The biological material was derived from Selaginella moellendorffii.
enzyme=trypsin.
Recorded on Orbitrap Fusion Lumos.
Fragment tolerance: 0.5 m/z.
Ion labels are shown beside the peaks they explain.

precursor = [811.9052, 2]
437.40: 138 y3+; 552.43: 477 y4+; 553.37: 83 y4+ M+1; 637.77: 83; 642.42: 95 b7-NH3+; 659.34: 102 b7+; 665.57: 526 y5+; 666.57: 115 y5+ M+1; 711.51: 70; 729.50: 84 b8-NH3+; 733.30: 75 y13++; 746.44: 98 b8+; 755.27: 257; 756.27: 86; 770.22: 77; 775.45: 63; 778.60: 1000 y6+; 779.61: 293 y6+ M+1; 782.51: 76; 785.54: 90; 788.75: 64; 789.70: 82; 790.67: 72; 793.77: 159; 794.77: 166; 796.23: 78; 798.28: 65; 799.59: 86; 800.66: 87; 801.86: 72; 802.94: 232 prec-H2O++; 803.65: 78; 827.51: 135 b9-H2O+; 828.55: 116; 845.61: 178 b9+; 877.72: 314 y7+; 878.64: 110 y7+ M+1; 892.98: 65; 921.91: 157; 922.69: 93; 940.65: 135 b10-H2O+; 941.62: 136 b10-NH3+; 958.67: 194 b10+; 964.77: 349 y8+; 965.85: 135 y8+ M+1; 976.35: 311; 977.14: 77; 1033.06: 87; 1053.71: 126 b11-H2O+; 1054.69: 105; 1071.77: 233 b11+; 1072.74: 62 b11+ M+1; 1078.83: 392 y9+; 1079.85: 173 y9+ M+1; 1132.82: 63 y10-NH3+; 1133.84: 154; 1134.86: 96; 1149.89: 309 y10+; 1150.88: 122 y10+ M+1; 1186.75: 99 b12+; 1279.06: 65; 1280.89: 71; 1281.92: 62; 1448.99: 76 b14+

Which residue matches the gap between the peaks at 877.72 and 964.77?
A difference of 87.05 is observed; it matches serine (S), residue mass 87.03.

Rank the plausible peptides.
ASADEANSVIIDYVR
Match confidence: 99%

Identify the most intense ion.
m/z: 778.60 | Ion: y6+ | Description: the last 6 residues (IIDYVR), charge 1+

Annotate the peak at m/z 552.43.
Identity of m/z 552.43: y4+ - the last 4 residues (DYVR), charge 1+.

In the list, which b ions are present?
b7, b8, b9, b10, b11, b12 and b14.